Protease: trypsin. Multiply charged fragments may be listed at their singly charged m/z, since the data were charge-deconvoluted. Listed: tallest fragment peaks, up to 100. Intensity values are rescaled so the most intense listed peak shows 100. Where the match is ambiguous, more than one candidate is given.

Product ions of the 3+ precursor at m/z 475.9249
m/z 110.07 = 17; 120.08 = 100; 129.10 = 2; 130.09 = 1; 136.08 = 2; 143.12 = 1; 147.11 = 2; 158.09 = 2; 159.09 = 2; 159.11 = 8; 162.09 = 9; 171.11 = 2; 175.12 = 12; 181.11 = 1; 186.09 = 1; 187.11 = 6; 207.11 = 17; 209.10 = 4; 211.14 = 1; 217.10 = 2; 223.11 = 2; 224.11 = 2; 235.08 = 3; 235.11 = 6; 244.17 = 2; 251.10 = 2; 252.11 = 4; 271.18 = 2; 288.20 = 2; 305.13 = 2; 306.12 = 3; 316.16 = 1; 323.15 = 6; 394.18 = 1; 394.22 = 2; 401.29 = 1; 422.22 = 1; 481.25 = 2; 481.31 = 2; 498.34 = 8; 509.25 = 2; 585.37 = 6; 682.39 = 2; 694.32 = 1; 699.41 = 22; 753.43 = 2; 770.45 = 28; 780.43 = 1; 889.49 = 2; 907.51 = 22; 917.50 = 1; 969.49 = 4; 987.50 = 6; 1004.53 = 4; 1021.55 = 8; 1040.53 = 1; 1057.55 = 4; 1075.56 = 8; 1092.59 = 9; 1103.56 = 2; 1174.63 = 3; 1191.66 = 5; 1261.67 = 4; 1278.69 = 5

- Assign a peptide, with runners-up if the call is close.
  {"FSVANHANSPLIR": "confident"}

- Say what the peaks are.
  {"immonium H": 110.07, "immonium F": 120.08, "int. VA-CO": 143.12, "y1-NH3": 158.09, "int. SV-CO": 159.11, "int. VA": 171.11, "y1": 175.12, "int. HA-CO": 181.11, "int. AN": 186.09, "int. SV": 187.11, "a2": 207.11, "int. HA": 209.10, "int. PL": 211.14, "b2-H2O": 217.10, "int. NH-CO": 224.11, "b2": 235.11, "int. NH": 252.11, "y2-NH3": 271.18, "y2": 288.20, "b3-H2O": 316.16, "int. ANH": 323.15, "int. ANHA": 394.18, "y3": 401.29, "int. VANH": 422.22, "y4-NH3": 481.31, "y4": 498.34, "y5": 585.37, "y6-NH3": 682.39, "y6": 699.41, "y7-NH3": 753.43, "y7": 770.45, "y8-H2O": 889.49, "y8": 907.51, "y9-NH3": 1004.53, "y9": 1021.55, "y10-NH3": 1075.56, "y10": 1092.59, "y11-NH3": 1174.63, "y11": 1191.66, "y12-NH3": 1261.67, "y12": 1278.69}

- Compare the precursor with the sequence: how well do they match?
  From the calculated m/z, 475.9248, an error of +0.3 ppm follows.

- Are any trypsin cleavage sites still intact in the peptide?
  No.

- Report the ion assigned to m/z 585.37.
  You are looking at y5 at m/z 585.37, which corresponds to the last 5 residues (SPLIR), charge 1+.

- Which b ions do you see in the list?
  b2.